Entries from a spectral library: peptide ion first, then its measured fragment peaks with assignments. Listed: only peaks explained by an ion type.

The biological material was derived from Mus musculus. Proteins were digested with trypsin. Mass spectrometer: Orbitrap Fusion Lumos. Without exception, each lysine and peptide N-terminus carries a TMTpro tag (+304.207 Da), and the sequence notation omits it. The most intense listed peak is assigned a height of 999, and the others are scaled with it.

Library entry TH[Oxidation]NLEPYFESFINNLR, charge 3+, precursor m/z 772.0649
[673.3580, 999] b3
[1399.7015, 981] y11
[233.1280, 932] int. PY-CO
[863.4724, 831] y7
[655.3479, 792] b3-H2O
[1139.5833, 778] y9
[406.2619, 715] b1
[992.5158, 710] y8
[541.3052, 657] b2-H2O
[915.4858, 588] b5
[120.0806, 507] Imm-F
[175.1194, 476] y1
[110.0711, 461] Imm-H
[786.4429, 453] b4
[261.1231, 440] int. PY
[136.0751, 424] Imm-Y
[559.3156, 300] b2
[776.4393, 296] y6
[629.3725, 281] y5
[1302.6486, 275] y10
[305.2140, 254] tag ion
[516.2886, 253] y4
[897.4759, 250] b5-H2O
[768.4323, 232] b4-H2O
[280.1616, 188] b2++
P(correct): 90%

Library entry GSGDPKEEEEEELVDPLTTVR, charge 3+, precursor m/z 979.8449
[686.4184, 999] y6
[621.3145, 379] b4
[175.1184, 83] y1
[1159.1051, 70] y17++
[305.2137, 54] tag ion
[2252.1067, 54] b15
[2038.0105, 52] b13
[1013.5887, 40] y9
[1924.9191, 33] b12
[362.2339, 31] b1
[1142.6375, 29] y10
[801.4516, 27] y7
[668.4038, 26] y6-H2O
[1408.7593, 25] b8
[476.2809, 25] y4
[449.2657, 22] b2
P(correct): 99%

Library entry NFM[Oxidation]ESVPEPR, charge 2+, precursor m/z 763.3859
[272.1713, 999] y2
[538.3297, 282] a2
[255.1446, 253] y2-NH3
[175.1186, 189] y1
[419.2565, 164] b1
[498.2657, 154] y4
[731.3843, 136] p-CH4SO++
[684.3656, 116] y6
[964.5021, 107] b6-CH4SO
[865.4343, 107] b5-CH4SO
[305.2137, 96] tag ion
[481.2393, 93] y4-NH3
[566.3236, 75] b2
[391.2620, 62] a1
[778.4027, 57] b4-CH4SO
[597.3340, 55] y5
[795.3979, 44] y7-H2O
[929.4334, 43] b5
[158.0920, 41] y1-NH3
P(correct): 99%